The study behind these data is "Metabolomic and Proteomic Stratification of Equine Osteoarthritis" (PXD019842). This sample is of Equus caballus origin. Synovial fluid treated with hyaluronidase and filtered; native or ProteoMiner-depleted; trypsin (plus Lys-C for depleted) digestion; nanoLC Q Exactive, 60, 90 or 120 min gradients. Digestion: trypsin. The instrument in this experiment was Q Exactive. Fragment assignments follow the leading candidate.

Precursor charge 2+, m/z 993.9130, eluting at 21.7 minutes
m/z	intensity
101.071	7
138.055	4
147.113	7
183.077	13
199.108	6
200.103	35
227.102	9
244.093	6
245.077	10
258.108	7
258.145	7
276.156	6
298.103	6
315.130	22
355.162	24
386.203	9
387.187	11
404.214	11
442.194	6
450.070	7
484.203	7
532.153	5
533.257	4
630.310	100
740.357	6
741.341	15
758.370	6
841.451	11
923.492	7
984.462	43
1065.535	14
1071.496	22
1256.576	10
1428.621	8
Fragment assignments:
mz,ion
101.071,imm(Q)
147.113,y1
183.077,b2-NH3
199.108,internal PE-CO
200.103,b2
227.102,internal PE
244.093,internal QD
245.077,internal DE
258.108,internal EQ
258.145,y2-H2O
276.156,y2
298.103,b3-NH3
315.130,b3
355.162,internal PEQ
386.203,y3-H2O
387.187,y3-NH3
404.214,y3
442.194,internal QSPE
484.203,internal EQPE
533.257,y4
630.310,y5
740.357,y6-H2O
741.341,y6-NH3
758.370,y6
984.462,y8
1071.496,y9
1256.576,y11
1428.621,y13
Leading candidate: AQDEDGDGQSPEQPEQEK
Reliability: 0.99
Lower-ranked matches: none
Elemental formula: C78H119N23O38
Calculated monoisotopic mass: 1985.8086 Da
Explained intensity: 90%
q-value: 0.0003
Species: Equus caballus